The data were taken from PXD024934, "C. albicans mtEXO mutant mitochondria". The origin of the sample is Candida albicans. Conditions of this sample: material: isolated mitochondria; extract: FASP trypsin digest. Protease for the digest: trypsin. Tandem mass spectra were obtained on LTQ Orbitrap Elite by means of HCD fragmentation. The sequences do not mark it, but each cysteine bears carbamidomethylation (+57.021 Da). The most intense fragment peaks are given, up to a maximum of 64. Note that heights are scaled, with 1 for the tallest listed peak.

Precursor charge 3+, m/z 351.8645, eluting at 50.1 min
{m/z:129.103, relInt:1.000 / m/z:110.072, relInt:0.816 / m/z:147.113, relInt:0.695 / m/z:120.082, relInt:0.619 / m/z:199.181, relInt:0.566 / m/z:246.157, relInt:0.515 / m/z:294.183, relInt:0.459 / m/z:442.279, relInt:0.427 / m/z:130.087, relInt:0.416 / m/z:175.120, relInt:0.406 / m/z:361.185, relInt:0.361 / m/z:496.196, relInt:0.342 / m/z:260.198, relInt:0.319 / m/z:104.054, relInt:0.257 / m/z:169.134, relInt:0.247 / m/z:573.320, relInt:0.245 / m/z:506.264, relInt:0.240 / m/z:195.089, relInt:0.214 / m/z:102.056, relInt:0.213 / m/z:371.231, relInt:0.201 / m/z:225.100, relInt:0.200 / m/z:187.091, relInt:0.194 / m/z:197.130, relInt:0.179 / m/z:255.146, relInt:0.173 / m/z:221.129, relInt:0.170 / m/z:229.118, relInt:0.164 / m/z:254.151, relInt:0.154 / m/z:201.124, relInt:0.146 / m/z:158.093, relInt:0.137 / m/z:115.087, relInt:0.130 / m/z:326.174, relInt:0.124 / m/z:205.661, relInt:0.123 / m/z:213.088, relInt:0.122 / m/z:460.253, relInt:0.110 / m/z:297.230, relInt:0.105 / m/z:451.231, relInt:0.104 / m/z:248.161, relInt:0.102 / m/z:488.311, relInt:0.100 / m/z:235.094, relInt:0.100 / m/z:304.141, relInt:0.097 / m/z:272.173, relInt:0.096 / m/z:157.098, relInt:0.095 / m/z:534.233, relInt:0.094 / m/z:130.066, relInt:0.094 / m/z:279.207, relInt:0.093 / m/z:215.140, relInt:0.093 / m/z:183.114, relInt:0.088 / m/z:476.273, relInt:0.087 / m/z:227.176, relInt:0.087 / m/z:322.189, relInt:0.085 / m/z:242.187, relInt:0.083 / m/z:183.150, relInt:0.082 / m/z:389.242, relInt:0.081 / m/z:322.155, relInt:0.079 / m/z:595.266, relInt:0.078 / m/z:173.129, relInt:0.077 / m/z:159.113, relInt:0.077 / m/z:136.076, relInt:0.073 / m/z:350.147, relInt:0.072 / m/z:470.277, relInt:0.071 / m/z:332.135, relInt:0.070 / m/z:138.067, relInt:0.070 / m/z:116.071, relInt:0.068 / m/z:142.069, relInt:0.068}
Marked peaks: 147.113 = y1 +K, 294.183 = y2 +F, 506.264 = y4 +PD, 227.176 = b2 +LL, 129.103 = y1-H2O, 130.087 = y1-NH3, 199.181 = a2, 350.147 = internal-HPD, 534.233 = internal-PSHPD, 110.072 = immonium H, 120.082 = immonium F
Sequences that fit:
1. LLPSHPDFK (95%)
PTMs: none; Formula: C50H76N12O13; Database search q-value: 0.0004; Protein match: Serine hydrolase (CAALFM_C307700WA, Q5ADX4); Taxon: Candida albicans; Measured neutral mass: 1052.572 Da
Probable second peptide in the scan: HGWDVVDAR (3+, m/z 352.18): 175.120 = y1, 195.089 = b2, 246.157 = y2, 361.185 = y3, 460.253 = y4, 496.196 = b4, 595.266 = b5